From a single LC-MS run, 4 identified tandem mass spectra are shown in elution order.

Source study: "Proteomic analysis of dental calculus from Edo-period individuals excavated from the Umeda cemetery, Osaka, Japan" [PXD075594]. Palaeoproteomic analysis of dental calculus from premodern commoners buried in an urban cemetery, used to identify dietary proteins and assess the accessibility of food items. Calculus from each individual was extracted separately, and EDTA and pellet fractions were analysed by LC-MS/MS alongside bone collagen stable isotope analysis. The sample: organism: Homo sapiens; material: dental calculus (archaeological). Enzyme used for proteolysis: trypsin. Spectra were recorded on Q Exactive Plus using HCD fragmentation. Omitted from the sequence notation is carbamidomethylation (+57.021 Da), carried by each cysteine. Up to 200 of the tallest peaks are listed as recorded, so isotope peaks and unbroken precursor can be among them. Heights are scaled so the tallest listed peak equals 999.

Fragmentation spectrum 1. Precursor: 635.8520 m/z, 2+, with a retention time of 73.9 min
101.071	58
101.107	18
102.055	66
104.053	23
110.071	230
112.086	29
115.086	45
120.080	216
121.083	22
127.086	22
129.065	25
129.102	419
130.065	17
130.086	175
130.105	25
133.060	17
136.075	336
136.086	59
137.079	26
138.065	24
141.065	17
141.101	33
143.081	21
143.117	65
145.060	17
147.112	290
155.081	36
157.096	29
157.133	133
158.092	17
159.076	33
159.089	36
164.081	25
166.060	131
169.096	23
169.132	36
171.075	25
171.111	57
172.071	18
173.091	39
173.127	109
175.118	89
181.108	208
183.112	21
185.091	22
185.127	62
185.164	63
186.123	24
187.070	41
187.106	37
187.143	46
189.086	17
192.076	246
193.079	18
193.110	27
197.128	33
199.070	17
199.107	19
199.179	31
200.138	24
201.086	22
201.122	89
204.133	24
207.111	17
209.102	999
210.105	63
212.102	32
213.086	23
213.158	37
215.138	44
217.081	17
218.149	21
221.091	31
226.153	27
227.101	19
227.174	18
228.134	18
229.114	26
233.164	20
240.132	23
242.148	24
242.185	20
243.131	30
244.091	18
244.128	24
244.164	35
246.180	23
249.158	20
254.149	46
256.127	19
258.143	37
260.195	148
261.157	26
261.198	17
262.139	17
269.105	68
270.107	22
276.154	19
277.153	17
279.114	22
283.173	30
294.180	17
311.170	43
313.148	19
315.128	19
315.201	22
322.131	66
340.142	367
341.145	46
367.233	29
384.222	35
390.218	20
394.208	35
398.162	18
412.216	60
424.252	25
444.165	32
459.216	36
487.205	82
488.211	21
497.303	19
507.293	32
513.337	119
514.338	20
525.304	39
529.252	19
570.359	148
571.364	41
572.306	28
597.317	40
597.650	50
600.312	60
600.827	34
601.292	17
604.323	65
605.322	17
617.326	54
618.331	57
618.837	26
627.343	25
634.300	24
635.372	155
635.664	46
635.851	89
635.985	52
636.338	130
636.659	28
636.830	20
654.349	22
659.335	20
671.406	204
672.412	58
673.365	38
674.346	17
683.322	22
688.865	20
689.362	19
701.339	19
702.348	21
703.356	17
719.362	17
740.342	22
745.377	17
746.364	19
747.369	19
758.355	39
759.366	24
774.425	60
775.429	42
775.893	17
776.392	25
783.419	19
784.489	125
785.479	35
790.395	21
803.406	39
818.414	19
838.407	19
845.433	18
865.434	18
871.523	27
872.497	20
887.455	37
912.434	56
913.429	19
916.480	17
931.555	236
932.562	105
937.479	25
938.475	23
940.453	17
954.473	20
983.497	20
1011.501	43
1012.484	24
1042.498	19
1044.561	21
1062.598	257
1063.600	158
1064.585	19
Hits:
#1 AHMFITGPGVIK (prob. 0.99)
Calculated mass: 1269.6904 Da | Neutral mass: 1269.689 Da
Peak identities: imm. K (101.11) | imm. M (104.05) | imm. H (110.07) | imm. F (120.08) | imm. F iso1 (121.08) | internal GP-CO (127.09) | y1-H2O (129.10) | y1-NH3 (130.09) | y1-H2O iso1 (130.11) | internal TG-H2O (141.07) | y1 (147.11) | internal GP (155.08) | internal GV (157.10) | internal TG (159.08) | a2 (181.11) | internal VI-CO (185.16) | internal IT-CO (187.14) | internal IT-H2O (197.13) | b2 (209.10) | b2 iso1 (210.11) | internal GPG (212.10) | internal VI (213.16) | internal IT (215.14) | internal FI-CO (233.16) | y2-H2O (242.19) | internal PGV (254.15) | internal TGP (256.13) | y2 (260.20) | internal FI (261.16) | y2 iso1 (261.20) | internal HM (269.11) | internal HM iso1 (270.11) | internal MF (279.11) | internal GPGV (311.17) | internal TGPG (313.15) | b3-H2O (322.13) | b3 (340.14) | b3 iso1 (341.15) | internal PGVI (367.23) | a4 (459.22) | b4 (487.21) | b4 iso1 (488.21) | y5 (513.34) | y5 iso1 (514.34) | y6 (570.36) | y6 iso1 (571.36) | parent(2+) (635.85) | y7 (671.41) | y7 iso1 (672.41) | b6 (701.34) | b7 (758.36) | y8 (784.49) | b9 (912.43) | y9 (931.56) | y9 iso1 (932.56) | b10 (1011.50) | y10 (1062.60) | y10 iso1 (1063.60)

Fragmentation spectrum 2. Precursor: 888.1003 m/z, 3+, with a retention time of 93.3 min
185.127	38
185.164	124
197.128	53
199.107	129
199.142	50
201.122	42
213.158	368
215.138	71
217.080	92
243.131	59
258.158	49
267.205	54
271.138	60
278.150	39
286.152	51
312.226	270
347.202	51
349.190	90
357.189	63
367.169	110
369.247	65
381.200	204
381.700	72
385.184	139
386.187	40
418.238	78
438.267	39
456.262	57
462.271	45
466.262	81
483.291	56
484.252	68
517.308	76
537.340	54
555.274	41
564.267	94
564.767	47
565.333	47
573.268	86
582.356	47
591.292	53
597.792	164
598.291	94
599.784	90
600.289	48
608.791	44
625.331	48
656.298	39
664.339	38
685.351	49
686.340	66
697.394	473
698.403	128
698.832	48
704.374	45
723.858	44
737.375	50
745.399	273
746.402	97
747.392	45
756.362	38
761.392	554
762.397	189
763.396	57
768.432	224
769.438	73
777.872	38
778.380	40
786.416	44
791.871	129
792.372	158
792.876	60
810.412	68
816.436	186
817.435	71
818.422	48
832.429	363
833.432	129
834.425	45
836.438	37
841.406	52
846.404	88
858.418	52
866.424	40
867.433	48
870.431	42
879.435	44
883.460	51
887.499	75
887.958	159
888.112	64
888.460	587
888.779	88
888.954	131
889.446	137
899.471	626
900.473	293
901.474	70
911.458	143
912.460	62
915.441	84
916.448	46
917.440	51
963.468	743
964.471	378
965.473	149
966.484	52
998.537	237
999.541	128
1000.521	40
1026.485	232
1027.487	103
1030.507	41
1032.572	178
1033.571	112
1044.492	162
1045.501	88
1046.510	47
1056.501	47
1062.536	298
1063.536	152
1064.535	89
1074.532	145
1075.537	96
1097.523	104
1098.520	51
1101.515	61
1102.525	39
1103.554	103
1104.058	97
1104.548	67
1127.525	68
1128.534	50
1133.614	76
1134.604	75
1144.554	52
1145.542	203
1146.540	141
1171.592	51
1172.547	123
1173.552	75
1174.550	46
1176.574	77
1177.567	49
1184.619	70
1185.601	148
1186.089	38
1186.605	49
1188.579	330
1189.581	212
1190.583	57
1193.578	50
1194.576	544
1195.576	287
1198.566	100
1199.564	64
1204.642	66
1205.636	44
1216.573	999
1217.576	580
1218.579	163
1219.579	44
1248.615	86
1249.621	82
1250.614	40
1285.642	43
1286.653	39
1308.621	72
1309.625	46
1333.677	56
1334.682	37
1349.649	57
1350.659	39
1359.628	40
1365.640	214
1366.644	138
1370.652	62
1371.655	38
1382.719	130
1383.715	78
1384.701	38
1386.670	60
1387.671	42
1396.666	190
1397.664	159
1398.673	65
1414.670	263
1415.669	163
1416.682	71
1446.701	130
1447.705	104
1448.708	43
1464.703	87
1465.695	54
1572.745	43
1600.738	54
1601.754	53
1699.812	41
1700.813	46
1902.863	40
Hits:
#1 AASELGRTEETAPTWVMAPM[Oxidation]VATAR (prob. 0.98)
Calculated mass: 2661.2891 Da | Neutral mass: 2661.279 Da
Peak identities: internal PT (199.11) | internal EL-CO (215.14) | internal SE (217.08) | internal EL (243.13) | internal WV-CO (258.16) | internal WV (286.15) | y3 (347.20) | y7(2+) (381.20) | y7(2+) iso1 (381.70) | internal PTW (385.18) | internal PTW iso1 (386.19) | y4 (418.24) | internal PTWV (484.25) | y5 (517.31) | b11-H2O(2+) (564.27) | b11-H2O(2+) iso1 (564.77) | b11(2+) (573.27) | b12-H2O(2+) (599.78) | b12-H2O(2+) iso1 (600.29) | b12(2+) (608.79) | y6 (664.34) | b7 (685.35) | y7-CH4SO (697.39) | y7-CH4SO iso1 (698.40) | b14-H2O(2+) (698.83) | y13(2+) (723.86) | y7 (761.39) | y7 iso1 (762.40) | y7 iso2 (763.40) | y8-CH4SO (768.43) | y8-CH4SO iso1 (769.44) | b15-H2O(2+) (791.87) | b15-NH3(2+) (792.37) | b15-NH3(2+) iso1 (792.88) | y8 (832.43) | y8 iso1 (833.43) | b16-H2O(2+) (841.41) | y9-CH4SO (899.47) | y9-CH4SO iso1 (900.47) | y9-CH4SO iso2 (901.47) | b9 (915.44) | b9 iso1 (916.45) | y9 (963.47) | y9 iso1 (964.47) | y9 iso2 (965.47) | y9 iso3 (966.48) | y10-CH4SO (998.54) | y10-CH4SO iso1 (999.54) | b10-H2O (1026.49) | b10-H2O iso1 (1027.49) | b10 (1044.49) | b10 iso1 (1045.50) | b10 iso2 (1046.51) | y10 (1062.54) | y10 iso1 (1063.54) | y10 iso2 (1064.54) | b11-H2O (1127.53) | b11-H2O iso1 (1128.53) | b11 (1145.54) | b11 iso1 (1146.54) | y11-CH4SO (1184.62) | a12 (1188.58) | a12 iso1 (1189.58) | a12 iso2 (1190.58) | b12-H2O (1198.57) | b12-H2O iso1 (1199.56) | b12 (1216.57) | b12 iso1 (1217.58) | b12 iso2 (1218.58) | b12 iso3 (1219.58) | y11 (1248.62) | y11 iso1 (1249.62) | y11 iso2 (1250.61) | y12 (1349.65) | y12 iso1 (1350.66) | y13-CH4SO (1382.72) | y13-CH4SO iso1 (1383.72) | a14 (1386.67) | a14 iso1 (1387.67) | b14-H2O (1396.67) | b14-H2O iso1 (1397.66) | b14-H2O iso2 (1398.67) | b14 (1414.67) | b14 iso1 (1415.67) | b14 iso2 (1416.68) | y13 (1446.70) | y13 iso1 (1447.71) | y13 iso2 (1448.71) | a15 (1572.75) | b15 (1600.74) | b15 iso1 (1601.75) | b16 (1699.81) | b16 iso1 (1700.81)
Apparently also in the isolation window: VLVVGNPANTNAYIAMK (2+, m/z 887.98): b2 (213.16) | y2 (278.15) | b3 (312.23) | y3 (349.19) | y4 (462.27) | b6 (582.36) | y5 (625.33) | y7 (810.41) | y8 (911.46)

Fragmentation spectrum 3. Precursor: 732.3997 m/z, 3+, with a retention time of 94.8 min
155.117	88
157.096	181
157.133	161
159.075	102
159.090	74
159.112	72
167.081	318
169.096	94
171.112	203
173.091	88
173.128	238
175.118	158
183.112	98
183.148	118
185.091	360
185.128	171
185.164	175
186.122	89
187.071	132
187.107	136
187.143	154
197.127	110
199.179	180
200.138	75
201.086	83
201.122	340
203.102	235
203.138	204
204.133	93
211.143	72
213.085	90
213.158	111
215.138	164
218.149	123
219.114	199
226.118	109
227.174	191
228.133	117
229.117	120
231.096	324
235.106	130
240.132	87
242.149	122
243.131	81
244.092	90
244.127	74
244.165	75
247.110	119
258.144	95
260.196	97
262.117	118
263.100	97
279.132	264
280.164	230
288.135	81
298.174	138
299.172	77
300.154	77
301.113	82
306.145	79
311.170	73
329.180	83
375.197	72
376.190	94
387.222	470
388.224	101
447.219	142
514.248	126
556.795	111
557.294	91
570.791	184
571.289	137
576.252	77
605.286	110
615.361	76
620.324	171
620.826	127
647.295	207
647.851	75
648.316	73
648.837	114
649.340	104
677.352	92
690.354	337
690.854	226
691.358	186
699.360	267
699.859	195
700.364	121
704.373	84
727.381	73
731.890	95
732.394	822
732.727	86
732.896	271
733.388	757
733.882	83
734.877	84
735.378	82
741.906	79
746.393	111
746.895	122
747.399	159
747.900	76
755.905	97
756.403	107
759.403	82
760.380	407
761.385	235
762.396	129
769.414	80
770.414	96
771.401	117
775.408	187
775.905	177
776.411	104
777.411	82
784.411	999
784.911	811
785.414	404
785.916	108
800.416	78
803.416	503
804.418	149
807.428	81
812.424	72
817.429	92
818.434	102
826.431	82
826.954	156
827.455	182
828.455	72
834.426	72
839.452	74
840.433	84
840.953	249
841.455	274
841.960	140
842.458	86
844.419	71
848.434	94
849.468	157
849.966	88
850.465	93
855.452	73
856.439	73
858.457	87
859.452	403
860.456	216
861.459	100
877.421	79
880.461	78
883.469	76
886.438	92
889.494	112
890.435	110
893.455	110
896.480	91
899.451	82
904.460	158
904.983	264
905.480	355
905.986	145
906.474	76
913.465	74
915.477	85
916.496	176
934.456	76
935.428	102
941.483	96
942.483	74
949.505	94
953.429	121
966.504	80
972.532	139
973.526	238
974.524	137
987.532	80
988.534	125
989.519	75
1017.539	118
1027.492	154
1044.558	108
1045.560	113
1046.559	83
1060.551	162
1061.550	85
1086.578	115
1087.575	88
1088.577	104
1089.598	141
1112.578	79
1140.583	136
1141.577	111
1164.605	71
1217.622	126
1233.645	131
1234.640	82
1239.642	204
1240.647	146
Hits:
#1 VSSPAYREHLVGTLGLQPSLA (prob. 0.99)
Calculated mass: 2194.1746 Da | Neutral mass: 2194.177 Da
Peak identities: a2 (159.11) | b2-H2O (169.10) | y2-H2O (185.13) | b2 (187.11) | y2 (203.14) | internal VGT-H2O (240.13) | internal VGT (258.14) | internal PSL-H2O (280.16) | internal PSL (298.17) | internal GLQ (299.17) | internal GTLG (329.18) | y4 (387.22) | y4 iso1 (388.22) | b9(2+) (514.25) | b10(2+) (570.79) | b10(2+) iso1 (571.29) | b6 (605.29) | b11(2+) (620.32) | b11(2+) iso1 (620.83) | b12(2+) (648.84) | b12(2+) iso1 (649.34) | b13-H2O(2+) (690.35) | b13-H2O(2+) iso1 (690.85) | b13-H2O(2+) iso2 (691.36) | b13(2+) (699.36) | b13(2+) iso1 (699.86) | b13(2+) iso2 (700.36) | parent(3+) (732.39) | parent(3+) iso1 (732.73) | b14-H2O(2+) (746.90) | b14-H2O(2+) iso1 (747.40) | b14-H2O(2+) iso2 (747.90) | b14(2+) (755.91) | b14(2+) iso1 (756.40) | b15-H2O(2+) (775.41) | b15-H2O(2+) iso1 (775.91) | b15-H2O(2+) iso2 (776.41) | b15(2+) (784.41) | b15(2+) iso1 (784.91) | b15(2+) iso2 (785.41) | b15(2+) iso3 (785.92) | b16(2+) (840.95) | b16(2+) iso1 (841.46) | b16(2+) iso2 (841.96) | b16(2+) iso3 (842.46) | b8 (890.44) | b17(2+) (904.98) | b17(2+) iso1 (905.48) | b17(2+) iso2 (905.99) | b9 (1027.49) | b20-H2O(2+) (1044.56) | a10 (1112.58) | b10 (1140.58) | b10 iso1 (1141.58) | b11 (1239.64) | b11 iso1 (1240.65)

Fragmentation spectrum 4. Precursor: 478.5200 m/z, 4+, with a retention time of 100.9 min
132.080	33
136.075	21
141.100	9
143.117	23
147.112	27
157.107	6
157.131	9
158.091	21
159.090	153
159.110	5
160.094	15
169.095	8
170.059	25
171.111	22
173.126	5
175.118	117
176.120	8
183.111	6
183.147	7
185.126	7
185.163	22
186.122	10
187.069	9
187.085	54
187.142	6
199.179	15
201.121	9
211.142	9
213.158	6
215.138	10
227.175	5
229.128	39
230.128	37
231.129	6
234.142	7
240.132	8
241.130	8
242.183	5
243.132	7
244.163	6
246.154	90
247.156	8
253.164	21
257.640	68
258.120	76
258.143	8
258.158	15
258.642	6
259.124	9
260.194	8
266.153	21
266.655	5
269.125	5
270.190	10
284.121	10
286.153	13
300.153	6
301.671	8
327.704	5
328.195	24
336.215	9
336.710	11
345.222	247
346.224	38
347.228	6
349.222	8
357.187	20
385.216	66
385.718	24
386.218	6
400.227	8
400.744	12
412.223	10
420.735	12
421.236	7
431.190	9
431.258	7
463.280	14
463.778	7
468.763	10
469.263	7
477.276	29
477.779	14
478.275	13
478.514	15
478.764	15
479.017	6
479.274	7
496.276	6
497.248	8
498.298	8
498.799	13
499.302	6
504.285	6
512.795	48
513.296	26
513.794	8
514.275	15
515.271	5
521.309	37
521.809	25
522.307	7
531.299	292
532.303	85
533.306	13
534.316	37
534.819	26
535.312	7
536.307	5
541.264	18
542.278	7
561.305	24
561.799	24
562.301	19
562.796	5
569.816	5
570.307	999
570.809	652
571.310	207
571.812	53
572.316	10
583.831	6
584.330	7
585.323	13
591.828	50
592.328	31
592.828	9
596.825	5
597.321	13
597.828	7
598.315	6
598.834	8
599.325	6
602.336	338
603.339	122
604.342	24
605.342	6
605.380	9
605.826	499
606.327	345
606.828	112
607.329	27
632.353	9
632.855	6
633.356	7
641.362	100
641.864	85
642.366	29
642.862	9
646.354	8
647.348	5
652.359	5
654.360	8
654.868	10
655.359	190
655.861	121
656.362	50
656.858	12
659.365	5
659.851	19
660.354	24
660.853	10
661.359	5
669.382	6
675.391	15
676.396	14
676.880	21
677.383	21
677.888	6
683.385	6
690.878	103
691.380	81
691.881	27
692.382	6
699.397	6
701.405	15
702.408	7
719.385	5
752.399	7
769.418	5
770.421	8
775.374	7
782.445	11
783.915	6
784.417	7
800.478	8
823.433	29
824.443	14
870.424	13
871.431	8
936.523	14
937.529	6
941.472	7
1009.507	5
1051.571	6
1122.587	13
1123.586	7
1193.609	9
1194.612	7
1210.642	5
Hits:
#1 IRVERDALADAVAWVAR (prob. 0.99)
Calculated mass: 1910.0486 Da | Neutral mass: 1910.051 Da
Peak identities: internal AV-CO (143.12) | y1-H2O (157.11) | internal AL-CO (157.13) | y1-NH3 (158.09) | imm. W (159.09) | imm. W iso1 (160.09) | internal AV (171.11) | y1 (175.12) | y1 iso1 (176.12) | internal AL (185.13) | internal DA (187.07) | y2-NH3 (229.13) | internal AW-CO (230.13) | internal AW-CO iso1 (231.13) | y2 (246.15) | y2 iso1 (247.16) | b2-NH3 (253.16) | y4-NH3(2+) (257.64) | internal AW (258.12) | y4-NH3(2+) iso1 (258.14) | internal WV-CO (258.16) | y4-NH3(2+) iso2 (258.64) | y4(2+) (266.15) | y4(2+) iso1 (266.66) | b2 (270.19) | internal WV (286.15) | internal DAL (300.15) | y5(2+) (301.67) | b5(2+) (327.70) | y3-NH3 (328.20) | y3 (345.22) | y3 iso1 (346.22) | y3 iso2 (347.23) | internal VAW (357.19) | b6(2+) (385.22) | b6(2+) iso1 (385.72) | b6(2+) iso2 (386.22) | b7-NH3(2+) (412.22) | b7(2+) (420.74) | b7(2+) iso1 (421.24) | b8-NH3(2+) (468.76) | b8-NH3(2+) iso1 (469.26) | parent(4+) (478.51) | parent(4+) iso1 (478.76) | parent(4+) iso2 (479.02) | b4 (498.30) | b9-NH3(2+) (504.29) | b9(2+) (512.80) | b9(2+) iso1 (513.30) | b9(2+) iso2 (513.79) | y4-NH3 (514.28) | y4 (531.30) | y4 iso1 (532.30) | y4 iso2 (533.31) | b10-H2O(2+) (561.31) | b10-NH3(2+) (561.80) | b10-NH3(2+) iso1 (562.30) | b10(2+) (570.31) | b10(2+) iso1 (570.81) | b10(2+) iso2 (571.31) | b10(2+) iso3 (571.81) | b11-H2O(2+) (596.83) | y5 (602.34) | y5 iso1 (603.34) | y5 iso2 (604.34) | y5 iso3 (605.34) | b11(2+) (605.83) | b11(2+) iso1 (606.33) | b11(2+) iso2 (606.83) | b11(2+) iso3 (607.33) | b12-H2O(2+) (646.35) | b12(2+) (655.36) | b12(2+) iso1 (655.86) | b12(2+) iso2 (656.36) | b13(2+) (690.88) | b13(2+) iso1 (691.38) | b13(2+) iso2 (691.88) | b13(2+) iso3 (692.38) | y6 (701.41) | y6 iso1 (702.41) | b6-NH3 (752.40) | b6 (769.42) | b14(2+) (783.92) | b14(2+) iso1 (784.42) | b7-NH3 (823.43) | b7-NH3 iso1 (824.44) | b8-NH3 (936.52) | b8-NH3 iso1 (937.53) | y9-NH3 (941.47) | b10-NH3 (1122.59) | b10-NH3 iso1 (1123.59) | b11-NH3 (1193.61) | b11-NH3 iso1 (1194.61) | b11 (1210.64)